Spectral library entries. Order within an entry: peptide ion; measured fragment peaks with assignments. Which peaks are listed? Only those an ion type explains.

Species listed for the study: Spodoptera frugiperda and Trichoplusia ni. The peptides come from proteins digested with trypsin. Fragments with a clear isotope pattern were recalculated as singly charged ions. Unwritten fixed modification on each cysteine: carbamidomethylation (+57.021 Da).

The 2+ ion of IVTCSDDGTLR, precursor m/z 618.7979
185.1648=999(a(2))  1024.4346=955(y(9))  763.3569=611(y(7))  446.2722=550(y(4))  175.1189=417(y(1))
213.1595=380(b(2))  923.3859=374(y(8))  561.2993=313(y(5))  215.1388=212(int. TL)  676.3243=168(y(6))
201.1231=148(int. VT)  262.0854=139(int. TC)  1123.5020=114(y(10))  133.0430=89(immonium C(cam))  1006.4216=81(y(9)-H2O)
173.1284=66(int. VT-CO)  1105.4929=66(y(10)-H2O)  158.0921=57(y(1)-NH3)  234.0907=57(int. TC-CO)  288.2025=56(y(2))
197.1283=52(int. TL-H2O)  314.2062=43(b(3))
Confidence in the match: 99%

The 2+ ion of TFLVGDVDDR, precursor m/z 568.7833
120.0808=999(immonium F)  221.1281=941(a(2))  175.1188=793(y(1))  249.1227=575(b(2))  290.1450=392(y(2))
676.2877=350(y(6))  775.3560=306(y(7))  888.4396=261(y(8))  504.2410=194(y(4))  158.0922=127(y(1)-NH3)
362.2081=100(b(3))
Confidence in the match: 99%